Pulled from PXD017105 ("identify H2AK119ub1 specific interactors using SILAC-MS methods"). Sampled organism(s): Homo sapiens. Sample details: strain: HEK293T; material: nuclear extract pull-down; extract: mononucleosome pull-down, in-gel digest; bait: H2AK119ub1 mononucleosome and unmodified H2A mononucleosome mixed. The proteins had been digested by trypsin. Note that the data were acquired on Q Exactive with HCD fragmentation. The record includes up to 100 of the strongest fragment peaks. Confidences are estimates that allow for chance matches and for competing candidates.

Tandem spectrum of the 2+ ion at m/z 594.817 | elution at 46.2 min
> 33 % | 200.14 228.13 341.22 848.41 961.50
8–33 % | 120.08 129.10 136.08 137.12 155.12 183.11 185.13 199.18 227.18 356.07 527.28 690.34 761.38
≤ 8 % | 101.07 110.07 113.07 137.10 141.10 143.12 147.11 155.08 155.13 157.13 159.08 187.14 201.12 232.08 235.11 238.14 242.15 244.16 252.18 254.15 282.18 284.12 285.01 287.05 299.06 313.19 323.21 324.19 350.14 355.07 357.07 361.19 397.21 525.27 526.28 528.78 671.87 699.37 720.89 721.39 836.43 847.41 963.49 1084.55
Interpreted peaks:
185.13	y1
242.15	y2
527.28	y5
690.34	y6
761.38	y7
961.50	y9
228.13	b2
341.22	b3
848.41	b8
528.78	y10-H2O^2
323.21	b3-H2O
324.19	b3-NH3
200.14	a2
159.08	internal SA
183.11	internal LS-H2O
199.18	internal LL-CO
201.12	internal LS
227.18	internal LL
235.11	internal AY
350.14	internal YGE
136.08	immonium Y
Peptide call: NLLSAYGEVGR(+10.01)
Assignment confidence: 0.99
Formula: C45[13C]6H83N11[15N]4O17 | Calculated monoisotopic mass: 1187.6174 Da | Intensity explained: 70% | Taxon: Homo sapiens | Neutral mass: 1187.619 Da